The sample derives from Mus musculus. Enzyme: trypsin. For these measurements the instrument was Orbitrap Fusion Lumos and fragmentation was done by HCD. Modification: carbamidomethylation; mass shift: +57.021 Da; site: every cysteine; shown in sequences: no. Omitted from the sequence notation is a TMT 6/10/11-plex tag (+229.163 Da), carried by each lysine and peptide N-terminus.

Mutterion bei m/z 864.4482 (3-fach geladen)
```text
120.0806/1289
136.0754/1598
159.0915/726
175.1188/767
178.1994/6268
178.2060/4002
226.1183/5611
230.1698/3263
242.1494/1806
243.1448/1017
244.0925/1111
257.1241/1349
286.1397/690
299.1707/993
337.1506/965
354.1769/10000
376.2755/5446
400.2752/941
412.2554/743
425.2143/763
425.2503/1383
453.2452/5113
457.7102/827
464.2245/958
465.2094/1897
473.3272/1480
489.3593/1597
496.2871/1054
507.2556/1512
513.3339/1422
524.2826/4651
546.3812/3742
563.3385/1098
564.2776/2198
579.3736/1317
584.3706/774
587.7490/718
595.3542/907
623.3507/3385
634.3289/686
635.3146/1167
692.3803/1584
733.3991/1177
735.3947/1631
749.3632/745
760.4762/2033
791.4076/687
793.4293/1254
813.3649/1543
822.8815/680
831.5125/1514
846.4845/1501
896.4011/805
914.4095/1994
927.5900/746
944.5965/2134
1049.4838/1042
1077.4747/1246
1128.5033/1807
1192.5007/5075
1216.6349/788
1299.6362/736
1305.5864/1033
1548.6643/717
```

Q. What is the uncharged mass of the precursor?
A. Taking the proton mass 1.00728 off the m/z and then multiplying by 3 gives 2590.323 Da.

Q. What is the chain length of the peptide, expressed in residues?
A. Residues: 19.

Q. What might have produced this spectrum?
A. FSM(ox)SDTYDLQDVLADVGIK - confident

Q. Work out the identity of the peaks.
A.
120.0806  imm F
136.0754  imm Y
230.1698  tag ion
286.1397  int. ADV
376.2755  y1
489.3593  y2
513.3339  y8-H2O^2
546.3812  y3
749.3632  b5-CH4SO
760.4762  y5
813.3649  b5
831.5125  y6
896.4011  b6-H2O
914.4095  b6
944.5965  y7
1049.4838  a7
1077.4747  b7
1128.5033  b8-CH4SO
1192.5007  b8
1305.5864  b9
1548.6643  b11

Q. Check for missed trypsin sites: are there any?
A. Count: 0.